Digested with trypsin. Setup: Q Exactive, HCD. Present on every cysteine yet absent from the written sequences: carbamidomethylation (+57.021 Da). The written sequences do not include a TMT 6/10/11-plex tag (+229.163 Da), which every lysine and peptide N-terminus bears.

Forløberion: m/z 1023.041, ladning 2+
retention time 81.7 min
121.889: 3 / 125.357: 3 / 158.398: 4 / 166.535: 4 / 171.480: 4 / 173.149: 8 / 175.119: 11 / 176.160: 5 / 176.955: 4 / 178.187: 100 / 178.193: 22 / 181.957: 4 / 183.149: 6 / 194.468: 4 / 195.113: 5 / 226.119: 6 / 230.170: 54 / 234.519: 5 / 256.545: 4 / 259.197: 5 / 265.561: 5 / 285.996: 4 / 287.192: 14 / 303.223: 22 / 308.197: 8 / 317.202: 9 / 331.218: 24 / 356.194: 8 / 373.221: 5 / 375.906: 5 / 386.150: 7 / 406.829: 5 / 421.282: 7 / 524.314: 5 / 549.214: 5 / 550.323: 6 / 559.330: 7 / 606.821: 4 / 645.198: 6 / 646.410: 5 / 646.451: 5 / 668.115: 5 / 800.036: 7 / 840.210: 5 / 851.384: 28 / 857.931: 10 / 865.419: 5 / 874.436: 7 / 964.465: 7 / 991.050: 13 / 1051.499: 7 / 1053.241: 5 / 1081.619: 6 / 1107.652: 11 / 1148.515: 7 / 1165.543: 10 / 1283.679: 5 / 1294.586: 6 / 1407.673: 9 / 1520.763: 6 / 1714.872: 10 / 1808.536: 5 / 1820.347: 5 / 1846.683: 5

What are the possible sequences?
TPPLLENSLPQCYQR, almost certain

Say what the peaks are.
230.170 → intact tag
851.384 → y6
331.218 → b1
303.223 → a1
175.119 → y1
857.931 → y14(2+)
1714.872 → y14
1165.543 → y9
1407.673 → y11
308.197 → int(PPL)
1148.515 → y9-NH3
1051.499 → y8
421.282 → int(PPLL)
386.150 → int(PQC)
964.465 → y7
1081.619 → b8
1520.763 → y12
550.323 → int(PPLLE)
1294.586 → y10
549.214 → int(PQCY)